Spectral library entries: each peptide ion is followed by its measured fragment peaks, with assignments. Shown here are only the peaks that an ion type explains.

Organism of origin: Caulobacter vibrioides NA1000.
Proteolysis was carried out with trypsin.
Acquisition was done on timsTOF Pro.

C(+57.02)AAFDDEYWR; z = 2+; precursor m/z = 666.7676
[204.081,13] = a2
[232.074,36] = b2
[303.116,25] = b3
[361.200,18] = y2
[422.183,11] = a4
[450.181,4] = b4
[524.261,21] = y3
[542.732,6] = y8-NH3 2+
[565.206,7] = b5
[653.302,22] = y4
[768.333,50] = y5
[791.256,9] = b7-H2O
[883.353,86] = y6
[1030.428,100] = y7
[1101.464,85] = y8
[1172.489,12] = y9
[1332.526,75] = precursor
Probability: 0.99

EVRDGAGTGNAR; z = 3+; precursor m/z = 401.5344
[270.135,7] = b5-H2O 2+
[343.166,8] = b7 2+
[357.228,12] = a3
[360.202,13] = y3
[385.219,20] = b3
[417.221,100] = y4
[479.229,9] = b10 2+
[482.231,34] = b4-H2O
[500.249,10] = b4
[518.270,29] = y5
[529.271,23] = a5
[539.256,78] = b5-H2O
[557.276,34] = b5
[575.288,75] = y6
[610.291,18] = b6-H2O
[667.313,33] = b7-H2O
[685.324,17] = b7
[685.342,11] = y8-H2O
Probability: 0.99

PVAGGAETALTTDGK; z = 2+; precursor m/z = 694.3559
[319.163,1] = y3
[382.211,2] = b5
[420.206,4] = y4
[453.250,3] = b6
[521.258,3] = y5
[634.341,2] = y6
[683.336,1] = b8
[685.364,3] = precursor-H2O 2+
[685.841,7] = precursor-NH3 2+
[754.371,3] = b9
[867.450,3] = b10
[1006.514,2] = y10
[1063.521,10] = y11
[1120.541,6] = y12
[1173.586,2] = y13-H2O
[1191.584,4] = y13
[1192.586,6] = y13 13C
[1387.707,100] = precursor
Probability: 0.99

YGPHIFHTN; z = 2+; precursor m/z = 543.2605
[234.111,5] = y2
[292.139,2] = int(GPH)
[353.158,3] = y3-H2O
[371.162,3] = y3
[452.725,13] = y8-H2O 2+
[455.208,2] = b4
[500.217,6] = y4-H2O
[518.238,9] = y4
[540.293,5] = a5
[568.282,2] = b5
[613.309,2] = y5-H2O
[631.319,10] = y5
[715.355,8] = b6
[750.359,4] = y6-H2O
[768.376,5] = y6
[824.416,12] = a7
[847.420,10] = y7-H2O
[852.409,24] = b7
[865.430,21] = y7
[922.454,27] = y8
[953.462,20] = b8
[1085.515,100] = precursor
Probability: 0.99